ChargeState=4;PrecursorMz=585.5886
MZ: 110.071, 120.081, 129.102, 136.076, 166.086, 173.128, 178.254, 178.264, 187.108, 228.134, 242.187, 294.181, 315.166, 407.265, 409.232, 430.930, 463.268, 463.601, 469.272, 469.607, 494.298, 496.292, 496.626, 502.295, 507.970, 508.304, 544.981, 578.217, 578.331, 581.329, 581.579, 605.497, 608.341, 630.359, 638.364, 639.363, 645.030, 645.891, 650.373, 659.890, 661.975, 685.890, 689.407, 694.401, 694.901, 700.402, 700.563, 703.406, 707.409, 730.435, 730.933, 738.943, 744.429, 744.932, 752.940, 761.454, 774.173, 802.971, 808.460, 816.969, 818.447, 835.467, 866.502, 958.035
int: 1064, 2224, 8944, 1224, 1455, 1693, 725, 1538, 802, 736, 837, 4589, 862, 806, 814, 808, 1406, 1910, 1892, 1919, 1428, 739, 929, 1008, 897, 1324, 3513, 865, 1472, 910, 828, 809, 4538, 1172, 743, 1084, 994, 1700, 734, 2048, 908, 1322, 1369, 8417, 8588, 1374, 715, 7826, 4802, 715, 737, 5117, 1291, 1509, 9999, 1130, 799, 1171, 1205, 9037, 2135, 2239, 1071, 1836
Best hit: KKKRGSYRGGSISVQVNSIKF (99%)
Calculated mass: 2338.3233 Da; Error: +0.8 ppm; Explained intensity: 73%; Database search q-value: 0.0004; Source protein: Nucleolar and coiled-body phosphoprotein 1 (NOLC1, Q14978); Protein's organism: Homo sapiens; Residues the ladder does not order: K3-I12
Annotated peaks: 166.086 y1, 294.181 y2, 407.265 y3, 494.298 y4, 608.341 y5, 707.409 y6, 835.467 y7, 129.102 b2^2+, 659.890 b12^2+, 703.406 b13^2+, 469.272 b13^3+, 752.940 b14^2+, 502.295 b14^3+, 816.969 b15^2+, 544.981 b15^3+, 866.502 b16^2+, 645.030 b18^3+, 818.447 y7-NH3, 409.232 y7-H2O^2+, 694.401 b13-H2O^2+, 744.429 b14-NH3^2+, 808.460 b15-NH3^2+, 958.035 b18-H2O^2+, 581.329 parent-NH3^4+, 187.108 SV internal, 228.134 VQ internal, 242.187 IK internal, 315.166 SVQ internal, 120.081 F immonium, 136.076 Y immonium, 469.607 b13^3+ 13C, 581.579 parent-NH3^4+ 13C, 694.901 b13-H2O^2+ 13C, 744.932 b14-NH3^2+ 13C

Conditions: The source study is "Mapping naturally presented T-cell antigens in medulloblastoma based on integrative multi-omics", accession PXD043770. The sample comes from Homo sapiens. The sample: material: brain tumor tissue; clinical group: medulloblastoma; extract: HLA class II immunoprecipitation (Tü39 and L243). No digest: the peptides were measured without adding a protease. The mass spectrometer used was Orbitrap Fusion Lumos, with HCD as the fragmentation method.